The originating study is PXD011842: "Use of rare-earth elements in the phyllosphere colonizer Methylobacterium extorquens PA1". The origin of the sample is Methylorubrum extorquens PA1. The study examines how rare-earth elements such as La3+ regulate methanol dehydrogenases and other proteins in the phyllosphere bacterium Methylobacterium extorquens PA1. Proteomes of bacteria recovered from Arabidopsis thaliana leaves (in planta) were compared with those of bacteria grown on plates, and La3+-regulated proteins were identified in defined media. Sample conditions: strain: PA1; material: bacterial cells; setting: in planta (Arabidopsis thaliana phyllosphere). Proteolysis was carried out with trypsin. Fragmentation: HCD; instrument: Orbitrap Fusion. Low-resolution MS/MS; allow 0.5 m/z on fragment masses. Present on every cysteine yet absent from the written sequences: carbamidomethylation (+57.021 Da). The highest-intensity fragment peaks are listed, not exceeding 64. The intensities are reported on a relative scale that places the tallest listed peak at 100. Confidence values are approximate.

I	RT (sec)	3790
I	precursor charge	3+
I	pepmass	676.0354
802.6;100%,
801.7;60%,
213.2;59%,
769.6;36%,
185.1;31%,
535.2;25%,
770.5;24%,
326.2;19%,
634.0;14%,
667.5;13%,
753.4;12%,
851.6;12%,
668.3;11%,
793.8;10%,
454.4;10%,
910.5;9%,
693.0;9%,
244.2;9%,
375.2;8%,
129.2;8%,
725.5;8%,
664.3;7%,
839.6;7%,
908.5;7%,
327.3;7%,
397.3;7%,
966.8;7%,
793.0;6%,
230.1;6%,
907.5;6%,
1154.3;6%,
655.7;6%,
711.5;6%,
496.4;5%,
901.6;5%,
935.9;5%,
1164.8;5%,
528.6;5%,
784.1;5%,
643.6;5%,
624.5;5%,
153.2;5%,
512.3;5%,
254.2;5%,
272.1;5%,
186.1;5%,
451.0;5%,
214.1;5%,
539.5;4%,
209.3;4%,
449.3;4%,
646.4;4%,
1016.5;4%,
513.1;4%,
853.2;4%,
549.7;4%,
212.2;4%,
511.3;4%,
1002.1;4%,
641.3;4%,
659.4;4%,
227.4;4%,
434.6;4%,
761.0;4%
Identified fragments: 375.2 -> y3+, 512.3 -> y4+, 711.5 -> y6+, 839.6 -> y7+, 910.5 -> y8+, 801.7 -> y15++, 907.5 -> y17++, 213.2 -> b2+, 326.2 -> b3+, 634.0 -> y12-H2O++, 185.1 -> a2+
Ranked matches:
1) VIIVPGYGM[Oxidation]AVAQAQHSLR 0.90
Chemical formula: C90H148N26O25S; Calculated monoisotopic mass: 2025.0830 Da; Matched intensity: 32%; Bond coverage: 8 of 18; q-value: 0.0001; Protein: NAD(P) transhydrogenase subunit beta (pntB, A0A1S1P869); Precursor neutral mass: 2025.084 Da